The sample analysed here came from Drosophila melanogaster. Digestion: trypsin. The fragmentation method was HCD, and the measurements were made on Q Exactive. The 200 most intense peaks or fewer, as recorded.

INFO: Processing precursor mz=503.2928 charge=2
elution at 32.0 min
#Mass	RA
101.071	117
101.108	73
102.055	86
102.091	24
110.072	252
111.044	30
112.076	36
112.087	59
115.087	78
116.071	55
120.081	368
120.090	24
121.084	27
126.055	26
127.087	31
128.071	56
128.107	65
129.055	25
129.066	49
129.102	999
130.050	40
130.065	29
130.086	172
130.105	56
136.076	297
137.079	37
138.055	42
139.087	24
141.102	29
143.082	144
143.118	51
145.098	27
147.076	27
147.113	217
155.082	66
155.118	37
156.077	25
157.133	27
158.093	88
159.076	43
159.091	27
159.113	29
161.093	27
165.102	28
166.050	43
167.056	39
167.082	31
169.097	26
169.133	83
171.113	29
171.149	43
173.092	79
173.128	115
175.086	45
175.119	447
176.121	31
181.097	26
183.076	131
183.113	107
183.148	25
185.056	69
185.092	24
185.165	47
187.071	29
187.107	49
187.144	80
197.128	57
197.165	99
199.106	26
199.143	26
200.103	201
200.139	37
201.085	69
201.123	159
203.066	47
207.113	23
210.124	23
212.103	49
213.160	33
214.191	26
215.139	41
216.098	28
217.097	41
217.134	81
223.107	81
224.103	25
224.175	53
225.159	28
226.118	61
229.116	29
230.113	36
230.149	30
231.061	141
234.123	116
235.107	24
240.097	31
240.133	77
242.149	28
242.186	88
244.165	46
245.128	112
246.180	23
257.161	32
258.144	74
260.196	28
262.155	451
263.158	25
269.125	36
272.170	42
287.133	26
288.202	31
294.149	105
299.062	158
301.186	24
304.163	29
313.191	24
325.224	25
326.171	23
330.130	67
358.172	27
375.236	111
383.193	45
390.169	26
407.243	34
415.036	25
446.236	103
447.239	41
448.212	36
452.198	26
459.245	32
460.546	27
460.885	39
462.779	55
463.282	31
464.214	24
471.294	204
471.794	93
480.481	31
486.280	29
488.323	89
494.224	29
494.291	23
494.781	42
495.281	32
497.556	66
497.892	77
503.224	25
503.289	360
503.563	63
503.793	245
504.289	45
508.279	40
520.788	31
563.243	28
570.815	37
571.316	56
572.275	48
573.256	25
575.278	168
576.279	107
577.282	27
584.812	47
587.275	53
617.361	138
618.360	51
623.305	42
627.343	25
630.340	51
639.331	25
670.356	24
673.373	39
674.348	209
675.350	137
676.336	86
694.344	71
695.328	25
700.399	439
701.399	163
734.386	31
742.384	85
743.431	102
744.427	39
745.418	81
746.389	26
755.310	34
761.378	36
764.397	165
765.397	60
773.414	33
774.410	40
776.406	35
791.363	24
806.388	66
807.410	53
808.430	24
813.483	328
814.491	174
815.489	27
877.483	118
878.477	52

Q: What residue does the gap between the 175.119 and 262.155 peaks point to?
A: Gap of 87.036 observed, consistent with residue mass 87.032 for serine (S).

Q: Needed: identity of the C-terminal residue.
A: Arginine, i.e. R.

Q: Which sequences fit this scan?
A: KLM[Oxidation]EILSR (confidence 99%)

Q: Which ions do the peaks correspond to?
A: a(1) at 101.108, imm. E at 102.055, imm. R-NH3 at 112.087, y(1)-NH3 at 158.093, y(1) at 175.119, y(1) 13C at 176.121, a(2) at 214.191, b(2)-H2O at 224.175, b(2)-NH3 at 225.159, b(2) at 242.186, y(2)-NH3 at 245.128, y(2) at 262.155, y(2) 13C at 263.158, b(3)-CH4SO at 325.224, y(3) at 375.236, int(LM[Oxidation]E) at 390.169, y(4)-NH3 at 471.294, y(4) at 488.323, prec-H2O 2+ at 494.291, prec-NH3 2+ at 494.781, prec-NH3 2+ 13C at 495.281, prec 2+ at 503.289, prec 2+ 13C at 503.793, y(5) at 617.361, y(5) 13C at 618.360, y(6)-CH4SO at 700.399, y(6)-CH4SO 13C at 701.399, y(6)-H2O at 746.389, y(6) at 764.397, y(6) 13C at 765.397, y(7)-CH4SO at 813.483, y(7)-CH4SO 13C at 814.491, y(7)-CH4SO 13C2 at 815.489, y(7) at 877.483

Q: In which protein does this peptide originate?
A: Probable ATP-dependent RNA helicase DDX23 (Dmel\CG10333, Q9VJ74), residues 656 to 663; number of other genes with the same peptide: 1.